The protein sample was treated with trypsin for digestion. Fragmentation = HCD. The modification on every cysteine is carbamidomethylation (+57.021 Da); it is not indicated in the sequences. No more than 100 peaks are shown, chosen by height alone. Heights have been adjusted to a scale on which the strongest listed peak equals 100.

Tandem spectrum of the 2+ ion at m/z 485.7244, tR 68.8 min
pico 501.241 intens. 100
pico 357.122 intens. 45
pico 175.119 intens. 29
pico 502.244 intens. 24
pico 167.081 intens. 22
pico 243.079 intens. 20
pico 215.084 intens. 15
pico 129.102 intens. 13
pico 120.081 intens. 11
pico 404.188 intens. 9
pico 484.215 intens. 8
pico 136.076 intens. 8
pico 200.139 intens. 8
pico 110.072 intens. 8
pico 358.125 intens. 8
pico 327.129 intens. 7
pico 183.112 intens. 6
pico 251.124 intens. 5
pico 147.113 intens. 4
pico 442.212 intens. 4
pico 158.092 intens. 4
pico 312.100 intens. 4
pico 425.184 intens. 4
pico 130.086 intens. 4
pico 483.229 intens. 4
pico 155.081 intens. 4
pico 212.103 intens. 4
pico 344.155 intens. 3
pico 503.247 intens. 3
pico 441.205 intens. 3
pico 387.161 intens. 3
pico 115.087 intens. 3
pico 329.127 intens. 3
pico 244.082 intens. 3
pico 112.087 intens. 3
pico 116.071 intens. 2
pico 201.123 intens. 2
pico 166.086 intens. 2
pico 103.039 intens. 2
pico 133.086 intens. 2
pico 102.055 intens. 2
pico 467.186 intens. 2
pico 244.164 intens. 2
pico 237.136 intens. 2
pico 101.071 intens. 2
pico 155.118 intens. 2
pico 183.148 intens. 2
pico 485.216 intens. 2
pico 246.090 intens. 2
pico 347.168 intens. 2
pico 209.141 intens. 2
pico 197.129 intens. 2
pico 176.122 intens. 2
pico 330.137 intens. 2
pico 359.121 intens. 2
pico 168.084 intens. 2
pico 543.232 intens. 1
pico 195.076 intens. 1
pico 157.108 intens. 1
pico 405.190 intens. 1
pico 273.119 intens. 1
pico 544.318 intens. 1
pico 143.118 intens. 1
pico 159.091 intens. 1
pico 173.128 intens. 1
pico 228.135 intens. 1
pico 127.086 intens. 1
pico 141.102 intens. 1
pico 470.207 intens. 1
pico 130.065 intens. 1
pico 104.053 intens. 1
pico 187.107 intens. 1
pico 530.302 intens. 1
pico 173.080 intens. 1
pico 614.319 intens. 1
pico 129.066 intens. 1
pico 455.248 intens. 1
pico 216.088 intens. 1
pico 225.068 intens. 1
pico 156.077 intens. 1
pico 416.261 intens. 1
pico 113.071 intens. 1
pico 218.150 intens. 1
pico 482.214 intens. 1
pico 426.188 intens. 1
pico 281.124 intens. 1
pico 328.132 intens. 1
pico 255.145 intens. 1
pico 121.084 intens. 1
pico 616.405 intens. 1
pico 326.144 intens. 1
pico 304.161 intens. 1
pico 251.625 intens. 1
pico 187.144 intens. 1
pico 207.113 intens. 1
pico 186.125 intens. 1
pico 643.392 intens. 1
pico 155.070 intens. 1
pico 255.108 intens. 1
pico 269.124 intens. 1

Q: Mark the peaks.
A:
175.12: y1 +R
347.17: y3 +GD
404.19: y4 +G
501.24: y5 +P
251.12: y5^2
614.32: y6 +I
243.08: b2 +(pyro)-QM
357.12: b3 +N
470.21: b4 +I
157.11: y1-H2O
158.09: y1-NH3
273.12: y2-NH3
330.14: y3-NH3
387.16: y4-NH3
483.23: y5-H2O
225.07: b2-H2O
215.08: a2
329.13: a3
442.21: a4
127.09: internal-PG-CO
155.08: internal-PG
200.14: internal-NI-CO
212.10: internal-PGG
228.14: internal-NI
246.09: internal-MN
327.13: internal-PGGD
101.07: Q immonium
104.05: M immonium
112.09: R-NH3 immonium
176.12: y1 iso1
216.09: a2 iso1
244.08: b2 iso1
251.63: y5^2 iso1
328.13: internal-PGGD iso1
358.13: b3 iso1
405.19: y4 iso1
502.24: y5 iso1
503.25: y5 iso2

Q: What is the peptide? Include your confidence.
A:
1) (pyro)-QMNIPGGDR - 0.99

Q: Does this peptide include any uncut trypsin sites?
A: It has none.

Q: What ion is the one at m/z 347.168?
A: It is y3 at m/z 347.168: the last 3 residues (GDR), charge 1+.

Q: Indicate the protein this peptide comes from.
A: Testin (TES, Q9UGI8), residues 205 to 213.

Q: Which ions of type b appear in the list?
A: b2, b3 and b4.